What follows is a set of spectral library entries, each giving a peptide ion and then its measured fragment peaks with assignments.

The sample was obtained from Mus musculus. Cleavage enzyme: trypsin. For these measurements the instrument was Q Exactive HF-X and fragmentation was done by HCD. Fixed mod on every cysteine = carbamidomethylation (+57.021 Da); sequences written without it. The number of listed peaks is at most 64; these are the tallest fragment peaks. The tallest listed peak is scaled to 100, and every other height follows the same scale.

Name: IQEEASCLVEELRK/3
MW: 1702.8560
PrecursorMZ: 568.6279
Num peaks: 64
101.071 16 immonium Q
102.055 18 immonium E
104.054 13
110.072 29
120.081 47
129.103 37 y1-H2O
131.118 69
133.044 17 immonium C(cam)
136.076 32
147.113 21 y1
175.119 18
208.098 9
213.088 9
216.502 25
221.129 36
225.124 29 b2-NH3
231.098 13 EE-CO internal
237.125 14
241.082 26 EE-H2O internal
242.150 66 b2
244.166 33
249.125 9
258.109 11 QE internal
258.146 11
259.092 17 EE internal
262.119 17
274.122 10 CL internal
290.114 46
303.216 14 y2
303.939 15
312.120 13
364.153 11
370.126 13
371.193 10 b3
416.298 22 y3
437.181 16
441.165 10
513.249 14
523.789 14 y8++
524.928 29
534.200 9
545.340 27 y4
551.228 11
560.279 10
602.823 45 y10++
621.774 19
658.326 17
667.335 27 y11++
667.848 21
674.385 94 y5
677.288 16
722.857 43 y12-H2O++
731.864 100 y12++
773.452 70 y6
778.372 11
784.374 10
786.890 26 y13-H2O++
787.383 70 y13-NH3++
795.896 19 y13++
886.541 31 y7
888.445 15
1046.571 19 y8
1133.595 23 y9
1204.633 16 y10
Probability correct: 0.99

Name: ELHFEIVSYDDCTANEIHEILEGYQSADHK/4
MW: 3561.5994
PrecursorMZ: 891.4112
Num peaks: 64
104.053 10
110.072 15 immonium H
120.081 19 immonium F
129.103 14 y1-H2O
133.044 11 immonium C(cam)
133.061 11
136.076 100 immonium Y
157.134 27
185.129 15
190.083 11
223.108 13 SY-CO internal
251.103 12 SY internal
265.119 11
279.099 10 YD internal
284.172 26 y2
293.113 16
303.910 12
303.955 13
321.123 14
364.152 13
366.131 12 SYD internal
380.194 18 b3
454.248 11
477.234 11
527.266 10 b4
557.270 18 y5
656.305 21 b5
685.327 13 y6
751.377 10 b6-H2O
763.871 10 y13++
768.388 32
769.389 48 b6
839.372 13
868.458 43 b7
883.483 14
905.414 25 y8
933.437 11 y16-NH3++
934.460 10
937.475 21 b8-H2O
941.953 15 y16++
942.449 21 y16++ 13C
948.942 14
955.491 24 b8
977.473 30 y17++
983.476 10
1006.453 28
1027.998 29 y18++
1034.457 15 y9
1063.001 22
1087.577 36
1089.523 18
1098.518 31
1099.989 11
1108.014 12 y19++
1108.511 19 y19++ 13C
1116.626 13
1147.550 12 y10
1163.046 17
1165.527 17 y20++
1208.555 10 b20++
1223.044 22 y21++
1244.579 20
1348.581 20
1349.605 10 b23-NH3++
Probability correct: 0.99

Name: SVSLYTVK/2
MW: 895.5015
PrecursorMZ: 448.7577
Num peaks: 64
101.071 9
102.056 4
104.053 5
110.072 11
114.092 5
115.087 5
120.081 45
129.103 26 y1-H2O
130.065 4
130.087 7 y1-NH3
131.071 3
133.043 3
133.086 3
136.076 11 immonium Y
143.082 3
147.113 12 y1
153.103 3
157.097 4
157.134 2
159.092 4
159.113 100 a2
173.129 5
175.119 9
183.150 10
185.093 3
187.108 20 b2
187.145 4
201.124 7
204.134 4
211.144 6
216.452 6
219.150 3
221.129 3
246.181 5 y2
303.916 3
316.661 4
347.229 7 y3
364.188 4 SLY internal
375.179 3
385.251 10
389.204 6
391.252 7
399.201 22
446.272 9
456.249 3
460.251 4
465.235 6 SLYT internal
466.242 8
510.295 8 y4
522.272 3
546.296 5
557.344 3
559.357 22
567.303 5
591.301 3
594.821 4
623.383 4 y5
632.319 3
672.442 10
678.321 19
692.395 3 y6-H2O
710.409 46 y6
769.496 12
797.394 12
Probability correct: 0.99